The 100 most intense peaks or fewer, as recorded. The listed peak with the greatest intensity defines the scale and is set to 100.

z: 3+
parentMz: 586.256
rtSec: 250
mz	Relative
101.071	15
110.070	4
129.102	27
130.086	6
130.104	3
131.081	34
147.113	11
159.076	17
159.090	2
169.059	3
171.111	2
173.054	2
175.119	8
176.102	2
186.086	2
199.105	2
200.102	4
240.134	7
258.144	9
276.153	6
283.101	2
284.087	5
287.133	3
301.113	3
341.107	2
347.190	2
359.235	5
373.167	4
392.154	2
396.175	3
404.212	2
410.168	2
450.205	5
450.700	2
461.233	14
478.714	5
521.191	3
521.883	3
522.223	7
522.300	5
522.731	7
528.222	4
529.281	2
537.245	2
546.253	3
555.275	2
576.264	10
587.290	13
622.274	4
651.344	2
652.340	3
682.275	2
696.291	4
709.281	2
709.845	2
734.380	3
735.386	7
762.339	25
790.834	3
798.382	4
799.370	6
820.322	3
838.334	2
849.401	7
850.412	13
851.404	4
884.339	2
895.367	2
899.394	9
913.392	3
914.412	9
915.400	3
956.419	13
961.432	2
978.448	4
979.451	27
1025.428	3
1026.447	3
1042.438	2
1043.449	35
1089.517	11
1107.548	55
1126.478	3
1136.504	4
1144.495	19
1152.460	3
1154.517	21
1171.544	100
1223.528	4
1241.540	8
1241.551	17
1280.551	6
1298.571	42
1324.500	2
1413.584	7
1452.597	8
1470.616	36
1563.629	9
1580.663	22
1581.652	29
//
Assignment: SAQGDGPTSGHWDGGAEK, probability 99%
Cleavages seen: 16 of 17
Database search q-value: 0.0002
Observed mass: 1755.746 Da
Order taken from the database: S1-A2
What each peak is: immonium Q (101.071); immonium H (110.070); y1-H2O (129.102); y1-NH3 (130.086); y1-H2O isotope (130.104); a2 (131.081); y1 (147.113); b2 (159.076); immonium W (159.090); int(PT-CO) (171.111); int(GD) (173.054); int(QG) (186.086); int(PT) (199.105); int(AQ) (200.102); y2-H2O (258.144); y2 (276.153); b3 (287.133); int(QGD) (301.113); y3 (347.190); y4 (404.212); y8^2+ (450.205); y5 (461.233); y9^2+ (478.714); y10^2+ (522.223); y6 (576.264); b8-H2O (696.291); y7 (762.339); y16-H2O^2+ (790.834); y8 (899.394); y9 (956.419); y10-H2O (1025.428); y10 (1043.449); y11-H2O (1126.478); y11 (1144.495); y12-H2O (1223.528); y12 (1241.551); y13-H2O (1280.551); y13 (1298.571); y14 (1413.584); y15-H2O (1452.597); y15 (1470.616); y16-H2O (1580.663); y16-NH3 (1581.652)

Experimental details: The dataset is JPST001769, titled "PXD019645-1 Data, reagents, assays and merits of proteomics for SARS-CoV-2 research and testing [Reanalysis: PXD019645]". Proteins were proteolysed with trypsin. For these measurements the instrument was Orbitrap Fusion Lumos.